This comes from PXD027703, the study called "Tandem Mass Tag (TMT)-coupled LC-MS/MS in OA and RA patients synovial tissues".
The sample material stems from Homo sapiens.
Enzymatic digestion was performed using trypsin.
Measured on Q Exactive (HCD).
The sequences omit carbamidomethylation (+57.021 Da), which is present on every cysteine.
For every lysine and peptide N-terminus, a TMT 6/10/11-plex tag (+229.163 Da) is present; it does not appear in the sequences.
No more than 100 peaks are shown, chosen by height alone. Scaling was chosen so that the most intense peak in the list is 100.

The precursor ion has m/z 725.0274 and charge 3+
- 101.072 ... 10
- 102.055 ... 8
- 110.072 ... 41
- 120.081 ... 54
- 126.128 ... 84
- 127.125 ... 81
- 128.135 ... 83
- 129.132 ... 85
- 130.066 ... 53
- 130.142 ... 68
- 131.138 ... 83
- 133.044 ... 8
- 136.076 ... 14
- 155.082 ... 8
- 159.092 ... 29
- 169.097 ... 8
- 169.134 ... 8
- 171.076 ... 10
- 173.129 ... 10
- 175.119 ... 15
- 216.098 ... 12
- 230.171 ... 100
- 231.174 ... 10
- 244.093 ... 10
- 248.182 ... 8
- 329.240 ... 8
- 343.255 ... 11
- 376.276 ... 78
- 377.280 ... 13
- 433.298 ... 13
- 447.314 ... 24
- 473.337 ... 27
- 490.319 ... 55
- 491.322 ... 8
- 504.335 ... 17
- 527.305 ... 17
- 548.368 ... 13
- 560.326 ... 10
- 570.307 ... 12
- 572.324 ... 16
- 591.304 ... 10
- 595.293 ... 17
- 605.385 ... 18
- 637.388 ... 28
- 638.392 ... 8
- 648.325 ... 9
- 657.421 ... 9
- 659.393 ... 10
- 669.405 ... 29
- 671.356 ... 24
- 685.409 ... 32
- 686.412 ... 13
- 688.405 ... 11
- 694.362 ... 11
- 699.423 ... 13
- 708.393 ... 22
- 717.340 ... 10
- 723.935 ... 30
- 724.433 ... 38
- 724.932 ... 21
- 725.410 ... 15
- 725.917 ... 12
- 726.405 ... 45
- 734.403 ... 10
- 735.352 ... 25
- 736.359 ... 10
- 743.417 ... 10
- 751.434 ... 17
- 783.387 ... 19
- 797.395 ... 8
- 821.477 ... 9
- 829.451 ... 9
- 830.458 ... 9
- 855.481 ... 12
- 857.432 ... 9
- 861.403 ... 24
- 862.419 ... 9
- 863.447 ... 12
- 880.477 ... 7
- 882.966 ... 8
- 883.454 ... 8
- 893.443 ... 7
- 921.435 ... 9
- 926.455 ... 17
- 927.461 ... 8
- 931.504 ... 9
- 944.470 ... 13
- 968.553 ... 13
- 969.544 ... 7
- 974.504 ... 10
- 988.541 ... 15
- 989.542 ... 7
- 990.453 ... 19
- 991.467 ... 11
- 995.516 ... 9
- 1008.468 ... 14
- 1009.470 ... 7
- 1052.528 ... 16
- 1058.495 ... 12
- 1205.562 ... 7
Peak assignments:
- cleaved tag, 230.171
- reporter ion, 129.132
- reporter ion, 126.128
- reporter ion, 128.135
- reporter ion, 131.138
- reporter ion, 127.125
- y1, 376.276
- reporter ion, 130.142
- y2, 490.319
- F immonium, 120.081
- W immonium, 159.092
- y3, 637.388
- b5, 735.352
- b5-CH4SO, 671.356
- b7-H2O, 990.453
- y4, 751.434
- b3-CH4SO, 527.305
- y7, 1052.528
- b7, 1008.468
- y1 M+1, 377.280
- b7-CH4SO, 944.470
- y5-NH3, 863.447
- b3, 591.304
- cleaved tag M+1, 231.174
- b5 M+1, 736.359
- b5-H2O, 717.340
- y4-NH3, 734.403
- b6, 921.435
- b4, 648.325
- b6-CH4SO, 857.432
- E immonium, 102.055
- y2 M+1, 491.322
- y3 M+1, 638.392
- a6, 893.443
- b7 M+1, 1009.470
- y5, 880.477
Peptide candidates:
1) M[Oxidation]VDGSWSIGDENFNK - secure, 99%
Elemental formula: C89[13C]8H147N21[15N]2O31S
Calculated monoisotopic mass: 2172.0563 Da
Mass error: +1.9 ppm
Cleavages seen: 11 of 14
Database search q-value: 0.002
Source protein: Collagen alpha-1(XIV) chain (COL14A1, Q05707)
Residues: 1036-1050
Taxon: Homo sapiens
Residues the ladder does not order: M1-D3, G9-D10